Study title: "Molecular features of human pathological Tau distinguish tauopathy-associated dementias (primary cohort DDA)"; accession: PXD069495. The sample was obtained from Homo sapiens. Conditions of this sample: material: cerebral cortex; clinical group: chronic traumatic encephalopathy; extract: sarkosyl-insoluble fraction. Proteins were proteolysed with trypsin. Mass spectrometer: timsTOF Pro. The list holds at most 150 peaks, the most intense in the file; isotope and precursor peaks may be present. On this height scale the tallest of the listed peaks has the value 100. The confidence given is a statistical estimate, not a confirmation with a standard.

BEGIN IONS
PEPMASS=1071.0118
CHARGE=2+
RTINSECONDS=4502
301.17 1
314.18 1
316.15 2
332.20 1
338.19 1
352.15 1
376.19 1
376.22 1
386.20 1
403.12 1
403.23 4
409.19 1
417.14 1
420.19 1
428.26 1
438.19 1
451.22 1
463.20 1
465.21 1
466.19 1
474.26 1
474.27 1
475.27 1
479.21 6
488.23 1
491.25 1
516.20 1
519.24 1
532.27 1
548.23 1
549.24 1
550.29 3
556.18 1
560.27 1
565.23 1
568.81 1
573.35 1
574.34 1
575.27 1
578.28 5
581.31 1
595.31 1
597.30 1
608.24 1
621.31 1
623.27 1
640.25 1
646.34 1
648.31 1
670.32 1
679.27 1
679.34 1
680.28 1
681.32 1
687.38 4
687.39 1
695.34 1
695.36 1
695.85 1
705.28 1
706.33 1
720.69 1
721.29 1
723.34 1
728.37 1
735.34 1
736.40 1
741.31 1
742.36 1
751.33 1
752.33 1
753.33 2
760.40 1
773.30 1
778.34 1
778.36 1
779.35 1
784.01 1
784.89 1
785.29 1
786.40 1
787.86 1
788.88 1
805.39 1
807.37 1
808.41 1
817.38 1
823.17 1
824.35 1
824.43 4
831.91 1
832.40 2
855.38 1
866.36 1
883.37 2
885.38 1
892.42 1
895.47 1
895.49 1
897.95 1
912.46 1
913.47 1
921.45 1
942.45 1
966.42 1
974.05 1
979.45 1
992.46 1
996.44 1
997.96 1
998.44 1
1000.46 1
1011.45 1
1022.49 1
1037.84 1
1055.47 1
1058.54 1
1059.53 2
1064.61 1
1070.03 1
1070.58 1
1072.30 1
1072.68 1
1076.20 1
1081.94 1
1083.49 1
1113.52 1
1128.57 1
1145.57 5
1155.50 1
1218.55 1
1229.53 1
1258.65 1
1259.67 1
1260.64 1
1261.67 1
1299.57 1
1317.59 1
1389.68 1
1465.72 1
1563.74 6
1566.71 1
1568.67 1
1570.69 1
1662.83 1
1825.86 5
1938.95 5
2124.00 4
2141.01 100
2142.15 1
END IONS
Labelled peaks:
* 332.20 = y3
* 403.23 = y4
* 474.27 = y5
* 687.38 = y7
* 824.43 = y8
* 895.47 = y9
* 1058.54 = y10
* 1145.57 = y11
* 1258.65 = y12
* 1389.68 = y13
* 695.34 = y13 2+
* 1563.74 = y14
* 831.91 = y15 2+
* 1825.86 = y16
* 1938.95 = y17
* 316.15 = b3
* 479.21 = b4
* 578.28 = b5
* 752.33 = b6
* 883.37 = b7
* 996.44 = b8
* 1083.49 = b9
* 1317.59 = b11
* 1568.67 = b13
* 997.96 = b18 2+
* 314.18 = y3-H2O
* 386.20 = y4-NH3
* 621.31 = y12-NH3 2+
* 560.27 = b5-H2O
* 1299.57 = b11-H2O
* 550.29 = a5
* 2141.01 = prec
* 376.22 = int IYV
* 695.85 = y13 2+ iso1
Proposed sequence: SDIYVC[+71.0371]MISYAHNVAAQGK (99%)
Modified residues: propionamide on C6; Molecular formula: C93H145N25O29S2; Calculated monoisotopic mass: 2140.0081 Da; Backbone bonds with an ion: 16 of 18; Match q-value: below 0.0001; Protein: Rab GDP dissociation inhibitor alpha (GDI1, P31150); Protein positions: 330-348; Taxon: Homo sapiens; Order taken from the database: S1-D2, Q17-G18